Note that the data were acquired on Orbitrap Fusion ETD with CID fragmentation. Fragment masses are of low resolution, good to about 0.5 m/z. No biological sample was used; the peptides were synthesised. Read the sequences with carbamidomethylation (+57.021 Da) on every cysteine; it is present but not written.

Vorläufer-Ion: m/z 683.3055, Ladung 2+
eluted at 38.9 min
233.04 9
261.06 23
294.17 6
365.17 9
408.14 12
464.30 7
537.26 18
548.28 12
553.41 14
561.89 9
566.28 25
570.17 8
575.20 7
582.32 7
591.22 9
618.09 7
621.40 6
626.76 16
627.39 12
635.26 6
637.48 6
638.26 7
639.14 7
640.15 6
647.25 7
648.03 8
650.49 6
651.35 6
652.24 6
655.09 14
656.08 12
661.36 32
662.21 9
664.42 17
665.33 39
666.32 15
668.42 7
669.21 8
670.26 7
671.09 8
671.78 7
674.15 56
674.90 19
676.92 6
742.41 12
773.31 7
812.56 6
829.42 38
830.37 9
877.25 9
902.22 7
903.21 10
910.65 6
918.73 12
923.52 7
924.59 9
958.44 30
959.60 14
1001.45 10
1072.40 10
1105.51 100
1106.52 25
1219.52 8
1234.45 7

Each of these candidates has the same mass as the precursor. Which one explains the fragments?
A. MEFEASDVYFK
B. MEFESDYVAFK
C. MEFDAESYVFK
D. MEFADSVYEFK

Result: B, MEFESDYVAFK. Matches (b and y ions) = 13 for A, 18 for B, 10 for C and 10 for D.

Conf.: high
What each peak is: 294.17 is y2, 365.17 is y3, 464.30 is y4, 627.39 is y5, 742.41 is y6, 829.42 is y7, 958.44 is y8, 1105.51 is y9, 553.41 is y9^2, 1234.45 is y10, 261.06 is b2, 408.14 is b3, 537.26 is b4, 902.22 is b7, 1001.45 is b8, 1072.40 is b9, 1219.52 is b10, 233.04 is a2, 674.15 is p-H2O^2, 830.37 is y7 isotope, 959.60 is y8 isotope, 1106.52 is y9 isotope